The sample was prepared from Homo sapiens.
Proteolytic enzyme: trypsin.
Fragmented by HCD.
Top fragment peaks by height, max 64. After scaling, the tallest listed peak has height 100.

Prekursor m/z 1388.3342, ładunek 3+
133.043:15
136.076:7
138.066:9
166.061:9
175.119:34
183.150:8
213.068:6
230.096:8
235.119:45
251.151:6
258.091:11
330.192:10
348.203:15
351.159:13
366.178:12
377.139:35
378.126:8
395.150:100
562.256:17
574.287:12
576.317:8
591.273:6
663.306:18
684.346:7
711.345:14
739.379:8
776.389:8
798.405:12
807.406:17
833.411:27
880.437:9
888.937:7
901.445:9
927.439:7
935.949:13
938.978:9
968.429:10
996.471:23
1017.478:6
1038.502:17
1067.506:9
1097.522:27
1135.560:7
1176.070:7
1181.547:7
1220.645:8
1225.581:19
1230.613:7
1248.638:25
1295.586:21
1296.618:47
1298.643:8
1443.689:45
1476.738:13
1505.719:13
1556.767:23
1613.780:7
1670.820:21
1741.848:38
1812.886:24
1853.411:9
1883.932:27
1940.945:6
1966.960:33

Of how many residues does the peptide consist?
Number of residues: 37.

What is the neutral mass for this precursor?
That works out to 4161.981 Da: (m/z − 1.00728) × 3.

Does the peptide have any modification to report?
Yes (carbamidomethylation on C1 and oxidation on M19).

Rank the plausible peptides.
C(cam)PHPLTFDVNNPLHLDYVM(ox)AAANLFAQTYGLTGSQDR (confident, 99%)

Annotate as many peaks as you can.
y1 (175.119); y5 (562.256); y6 (663.306); y7 (776.389); y8 (833.411); y9 (996.471); y10 (1097.522); y11 (1225.581); y12 (1296.618); y13 (1443.689); y14 (1556.767); y15 (1670.820); y16 (1741.848); y17 (1812.886); y18 (1883.932); b2 (258.091); b3 (395.150); b8 (968.429); b9 (1067.506); b10 (1181.547); b10^2 (591.273); b11 (1295.586); b13 (1505.719); b16^2 (935.949); b17^2 (1017.478); y19-CH4SO (1966.960); b3-H2O (377.139); b16-NH3^2 (927.439); a1 (133.043); a2 (230.096); internal-PH (235.119); internal-LH (251.151); internal-HPL (348.203); internal-HLD (366.178); internal-PLTFD (574.287); internal-PLHLD (576.317); internal-PLHLDY (739.379); imm(Y) (136.076)